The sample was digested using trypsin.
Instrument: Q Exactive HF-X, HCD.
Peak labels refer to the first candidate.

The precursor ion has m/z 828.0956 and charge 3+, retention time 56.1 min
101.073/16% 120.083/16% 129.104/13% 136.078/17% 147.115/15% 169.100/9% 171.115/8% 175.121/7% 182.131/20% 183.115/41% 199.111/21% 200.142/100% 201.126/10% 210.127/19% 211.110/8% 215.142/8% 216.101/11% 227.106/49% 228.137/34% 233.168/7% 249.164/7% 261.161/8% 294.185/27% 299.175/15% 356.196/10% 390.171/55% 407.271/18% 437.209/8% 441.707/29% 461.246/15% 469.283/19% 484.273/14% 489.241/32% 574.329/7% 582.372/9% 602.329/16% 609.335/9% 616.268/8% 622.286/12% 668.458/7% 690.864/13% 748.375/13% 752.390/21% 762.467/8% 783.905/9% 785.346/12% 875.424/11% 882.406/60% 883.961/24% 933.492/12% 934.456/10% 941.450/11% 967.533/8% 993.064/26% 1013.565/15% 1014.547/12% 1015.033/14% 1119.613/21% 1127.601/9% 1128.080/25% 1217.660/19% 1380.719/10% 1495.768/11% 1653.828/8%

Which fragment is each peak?
147.115 y1, 294.185 y2, 407.271 y3, 762.467 y7, 1013.565 y10, 1217.660 y12, 609.335 y12^2+, 1380.719 y13, 690.864 y13^2+, 1495.768 y14, 748.375 y14^2+, 783.905 y15^2+, 1653.828 y16, 883.961 y17^2+, 933.492 y18^2+, 1015.033 y19^2+, 1128.080 y21^2+, 752.390 y21^3+, 228.137 b2, 129.104 y1-H2O, 210.127 b2-H2O, 211.110 b2-NH3, 437.209 b4-NH3, 101.073 a1, 200.142 a2, 356.196 int NAAV, 390.171 int PEY, 489.241 int VPEY, 602.329 int PEYVL, 120.083 imm F, 136.078 imm Y

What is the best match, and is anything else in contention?
QVPEYVLSAN[Deamidated]YGFGGHNAAVIFK (firm, 99%)